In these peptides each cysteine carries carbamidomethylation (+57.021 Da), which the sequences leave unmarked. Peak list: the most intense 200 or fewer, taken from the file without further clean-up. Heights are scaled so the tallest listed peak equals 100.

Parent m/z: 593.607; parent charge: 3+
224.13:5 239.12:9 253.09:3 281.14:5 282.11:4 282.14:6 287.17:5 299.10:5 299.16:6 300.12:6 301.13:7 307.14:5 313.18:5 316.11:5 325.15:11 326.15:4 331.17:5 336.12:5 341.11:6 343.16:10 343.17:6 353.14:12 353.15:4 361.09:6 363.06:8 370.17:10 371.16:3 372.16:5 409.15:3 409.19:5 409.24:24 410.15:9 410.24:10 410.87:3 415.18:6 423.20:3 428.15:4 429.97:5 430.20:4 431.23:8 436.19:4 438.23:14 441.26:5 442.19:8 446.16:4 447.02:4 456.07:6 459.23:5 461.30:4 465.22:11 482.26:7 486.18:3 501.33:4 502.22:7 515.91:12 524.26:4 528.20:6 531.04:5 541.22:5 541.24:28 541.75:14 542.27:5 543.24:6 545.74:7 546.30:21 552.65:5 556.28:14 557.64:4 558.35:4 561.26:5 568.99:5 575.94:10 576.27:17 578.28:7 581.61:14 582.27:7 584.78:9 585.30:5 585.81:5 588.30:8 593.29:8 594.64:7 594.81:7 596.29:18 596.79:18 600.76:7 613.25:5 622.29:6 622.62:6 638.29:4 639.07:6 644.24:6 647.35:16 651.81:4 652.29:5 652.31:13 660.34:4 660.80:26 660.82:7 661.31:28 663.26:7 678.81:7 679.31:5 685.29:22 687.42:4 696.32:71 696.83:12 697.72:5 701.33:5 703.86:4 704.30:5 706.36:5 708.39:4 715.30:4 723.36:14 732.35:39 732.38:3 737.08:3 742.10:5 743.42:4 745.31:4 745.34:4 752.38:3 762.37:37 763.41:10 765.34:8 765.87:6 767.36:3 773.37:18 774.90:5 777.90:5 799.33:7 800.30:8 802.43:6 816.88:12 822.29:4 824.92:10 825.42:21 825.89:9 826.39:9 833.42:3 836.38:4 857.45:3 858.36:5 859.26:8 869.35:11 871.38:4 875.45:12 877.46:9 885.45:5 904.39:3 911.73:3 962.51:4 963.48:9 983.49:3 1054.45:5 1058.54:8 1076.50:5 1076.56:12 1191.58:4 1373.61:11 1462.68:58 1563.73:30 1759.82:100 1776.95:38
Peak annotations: 546.30 [y4] | 647.35 [y5] | 762.37 [y6] | 875.45 [y7] | 438.23 [y7²⁺] | 1191.58 [y10] | 596.29 [y10²⁺] | 660.80 [y11²⁺] | 696.32 [y12²⁺] | 1462.68 [y13] | 1563.73 [y14] | 825.89 [y15²⁺] | 459.23 [b5] | 904.39 [b9] | 745.34 [y6-NH3] | 857.45 [y7-H2O] | 1058.54 [y9-H2O] | 651.81 [y11-H2O²⁺] | 652.29 [y11-NH3²⁺] | 1373.61 [y12-H2O] | 773.37 [y14-H2O²⁺] | 816.88 [y15-H2O²⁺] | 300.12 [b3-NH3] | 370.17 [b4-H2O] | 371.16 [b4-NH3] | 442.19 [b5-NH3] | 685.29 [b7-H2O] | 799.33 [b8-H2O] | 800.30 [b8-NH3] | 331.17 [int STAA] | 430.20 [int DNSI] | 446.16 [int EDNS] | 596.79 [y10²⁺ 13C] | 696.83 [y12²⁺ 13C] | 826.39 [y15²⁺ 13C]
Best hit: QSTAAEDNSIDTHPHR (prob. 99%)
Modified residues: none
Monoisotopic mass: 1777.7980 Da
Share of listed intensity explained: 32%
Bond coverage: 10 of 15
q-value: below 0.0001
Observed mass: 1777.799 Da

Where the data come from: Sample from Arabidopsis thaliana. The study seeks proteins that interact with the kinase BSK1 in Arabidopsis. Conditions of this sample: material: seedlings; time: 10 days; extract: anti-GFP immunoprecipitation. Protein cleavage by trypsin. Setup: timsTOF Pro, CID.